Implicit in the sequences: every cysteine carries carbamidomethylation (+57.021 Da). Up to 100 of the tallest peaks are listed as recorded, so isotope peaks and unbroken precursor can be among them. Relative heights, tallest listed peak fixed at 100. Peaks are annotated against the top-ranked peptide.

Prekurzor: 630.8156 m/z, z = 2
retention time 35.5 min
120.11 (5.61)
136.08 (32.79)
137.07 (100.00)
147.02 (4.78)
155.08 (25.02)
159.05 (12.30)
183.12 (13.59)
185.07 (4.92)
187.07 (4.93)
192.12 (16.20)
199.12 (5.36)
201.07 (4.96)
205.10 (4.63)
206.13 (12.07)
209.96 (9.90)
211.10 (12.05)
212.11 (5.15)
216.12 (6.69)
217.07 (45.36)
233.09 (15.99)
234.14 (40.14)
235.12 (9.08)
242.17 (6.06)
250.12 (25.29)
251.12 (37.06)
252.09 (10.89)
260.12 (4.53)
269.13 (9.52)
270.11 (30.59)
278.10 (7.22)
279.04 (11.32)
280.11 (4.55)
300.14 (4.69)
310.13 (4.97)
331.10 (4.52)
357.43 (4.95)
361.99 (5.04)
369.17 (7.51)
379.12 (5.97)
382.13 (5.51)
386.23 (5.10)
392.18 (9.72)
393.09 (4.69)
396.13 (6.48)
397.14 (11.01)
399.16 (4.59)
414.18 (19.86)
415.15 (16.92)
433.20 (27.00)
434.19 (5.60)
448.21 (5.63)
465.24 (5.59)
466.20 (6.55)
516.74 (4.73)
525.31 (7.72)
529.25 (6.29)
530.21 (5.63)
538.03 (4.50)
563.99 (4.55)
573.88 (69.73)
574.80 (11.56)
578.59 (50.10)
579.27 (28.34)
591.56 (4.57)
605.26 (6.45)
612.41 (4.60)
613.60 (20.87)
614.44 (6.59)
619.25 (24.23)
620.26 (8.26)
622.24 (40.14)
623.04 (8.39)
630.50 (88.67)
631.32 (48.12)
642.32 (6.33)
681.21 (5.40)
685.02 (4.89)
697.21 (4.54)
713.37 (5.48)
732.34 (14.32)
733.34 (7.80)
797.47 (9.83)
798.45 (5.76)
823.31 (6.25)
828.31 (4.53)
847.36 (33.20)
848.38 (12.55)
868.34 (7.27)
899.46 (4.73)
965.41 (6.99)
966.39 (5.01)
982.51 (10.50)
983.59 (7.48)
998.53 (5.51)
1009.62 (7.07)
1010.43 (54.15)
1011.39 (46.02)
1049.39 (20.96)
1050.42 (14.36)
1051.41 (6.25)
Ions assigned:
* 136.08 = Y immonium
* 137.07 = y1-H2O
* 155.08 = y1
* 159.05 = W immonium
* 233.09 = b2-H2O
* 234.14 = b2-NH3
* 251.12 = b2
* 270.11 = y2
* 310.13 = y4++
* 386.23 = a3
* 396.13 = b3-H2O
* 397.14 = b3-NH3
* 414.18 = b3
* 433.20 = y3
* 434.19 = y3 isotope
* 529.25 = b4
* 573.88 = y8++
* 619.25 = y4
* 620.26 = y4 isotope
* 622.24 = precursor-H2O++
* 642.32 = b5
* 732.34 = y5
* 733.34 = y5 isotope
* 828.31 = b6
* 847.36 = y6
* 848.38 = y6 isotope
* 1010.43 = y7
Sequence: NK(+8)YDIWYDK(+8)
ID confidence: 99%
Explained intensity: 44%
Backbone bonds with an ion: 8 of 8
Protein: DnaJ homolog 1, mitochondrial (MDJ1, P35191)
Protein positions: 359-367
Organism: Saccharomyces cerevisiae
Measured neutral mass: 1259.617 Da

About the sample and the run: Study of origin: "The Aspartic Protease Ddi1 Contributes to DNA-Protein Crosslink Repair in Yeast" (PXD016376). Species: Saccharomyces cerevisiae. The study asks whether the conserved aspartic protease Ddi1 helps repair DNA-protein crosslinks in budding yeast. Chromatin from yeast lacking WSS1 and DDI1, complemented with either wild-type DDI1 or the protease-dead ddi1-D220A and treated with hydroxyurea, was compared by SILAC proteomics. Conditions of this sample: material: chromatin fraction. Proteins were digested with trypsin. Instrument: Orbitrap Fusion; fragmentation: HCD. Fragment masses are of low resolution, good to about 0.5 m/z.